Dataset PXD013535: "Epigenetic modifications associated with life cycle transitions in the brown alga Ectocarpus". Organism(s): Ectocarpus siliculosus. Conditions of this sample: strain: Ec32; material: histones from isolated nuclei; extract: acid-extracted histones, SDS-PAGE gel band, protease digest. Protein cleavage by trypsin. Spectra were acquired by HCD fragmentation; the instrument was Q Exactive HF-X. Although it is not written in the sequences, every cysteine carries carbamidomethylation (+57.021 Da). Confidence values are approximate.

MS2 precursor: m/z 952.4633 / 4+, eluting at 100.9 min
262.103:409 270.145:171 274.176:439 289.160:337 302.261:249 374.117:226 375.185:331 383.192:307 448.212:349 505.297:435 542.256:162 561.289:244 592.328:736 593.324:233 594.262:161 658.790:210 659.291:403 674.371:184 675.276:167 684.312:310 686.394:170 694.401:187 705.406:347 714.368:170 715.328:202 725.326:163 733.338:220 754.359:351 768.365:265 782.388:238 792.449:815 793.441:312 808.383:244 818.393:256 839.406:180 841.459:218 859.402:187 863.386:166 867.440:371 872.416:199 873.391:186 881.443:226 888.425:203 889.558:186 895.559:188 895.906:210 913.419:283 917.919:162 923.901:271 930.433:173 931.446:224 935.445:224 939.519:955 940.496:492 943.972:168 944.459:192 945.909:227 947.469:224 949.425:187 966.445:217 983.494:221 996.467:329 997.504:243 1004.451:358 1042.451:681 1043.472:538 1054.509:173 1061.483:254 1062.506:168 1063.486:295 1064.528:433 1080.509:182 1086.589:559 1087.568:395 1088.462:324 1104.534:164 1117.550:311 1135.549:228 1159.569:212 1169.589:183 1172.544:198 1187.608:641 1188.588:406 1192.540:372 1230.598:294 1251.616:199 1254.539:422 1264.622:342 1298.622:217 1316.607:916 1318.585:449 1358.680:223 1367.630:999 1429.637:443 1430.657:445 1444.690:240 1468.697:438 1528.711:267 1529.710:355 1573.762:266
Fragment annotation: y5 (505.297); y6 (592.328); y7 (705.406); y8 (792.449); y9 (939.519); y10 (1086.589); y11 (1187.608); y14 (1573.762); b8 (913.419); b9 (1042.451); b11 (1254.539); b12 (1367.630); b12²⁺ (684.312); b14²⁺ (768.365); b18²⁺ (1004.451); b20²⁺ (1117.550); y13-NH3²⁺ (714.368); b6-H2O (659.291); b8-H2O²⁺ (448.212); internal-DEE (374.117); internal-PAVD (383.192)
Sequence: GETNQFHVEPDLPAVDEELLEQETFFSLSGSITK (prob. 90%)
Mods: none; Chemical formula: C169H256N40O60; Precursor mass error: +0.8 ppm; Intensity explained: 32%; Source protein: Mannitol 1-phosphate dehydrogenase (MPDH1, D7FMJ8); Location: 39-72; Measured neutral mass: 3805.824 Da